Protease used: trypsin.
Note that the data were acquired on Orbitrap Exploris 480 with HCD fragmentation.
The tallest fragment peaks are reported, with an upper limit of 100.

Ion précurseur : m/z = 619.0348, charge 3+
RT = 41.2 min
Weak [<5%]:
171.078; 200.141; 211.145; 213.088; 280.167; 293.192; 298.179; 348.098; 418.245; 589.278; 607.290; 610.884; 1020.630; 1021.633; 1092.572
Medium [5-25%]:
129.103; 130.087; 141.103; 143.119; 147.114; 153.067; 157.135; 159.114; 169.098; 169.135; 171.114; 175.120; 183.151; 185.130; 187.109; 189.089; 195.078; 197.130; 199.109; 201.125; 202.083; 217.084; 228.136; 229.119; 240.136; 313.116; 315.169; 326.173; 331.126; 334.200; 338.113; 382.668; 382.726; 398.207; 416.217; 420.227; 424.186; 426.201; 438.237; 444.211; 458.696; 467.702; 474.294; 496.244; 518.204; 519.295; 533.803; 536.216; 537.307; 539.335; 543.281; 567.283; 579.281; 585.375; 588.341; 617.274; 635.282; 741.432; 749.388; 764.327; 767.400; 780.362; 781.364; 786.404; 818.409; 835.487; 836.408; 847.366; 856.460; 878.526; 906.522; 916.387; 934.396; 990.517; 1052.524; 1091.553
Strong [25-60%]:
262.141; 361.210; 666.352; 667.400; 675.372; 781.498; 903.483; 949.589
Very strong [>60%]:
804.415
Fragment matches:
y1+ +R 175.120
y5+ 585.375
y5++ 293.192
y7+ +PV 781.498
y9+ +PA 949.589
y10+ +A 1020.630
b5+ 539.335
b6+ +Q 667.400
b6++ 334.200
b7++ +P 382.726
b8+ +A 835.487
b8++ 418.245
b9+ +A 906.522
a9+ 878.526
y10+ M+1 1021.633
Candidate sequences:
#1 RPSVVQPAAPAPVPTIVR (90%)
Modified residues: none; Chemical formula: C84H143N25O22; Precursor mass error: -0.7 ppm; Intensity explained: 18%; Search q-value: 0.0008; Observed mass: 1854.083 Da; Order taken from the database: R1-V5, P10-A11, P12-V13, P14-V17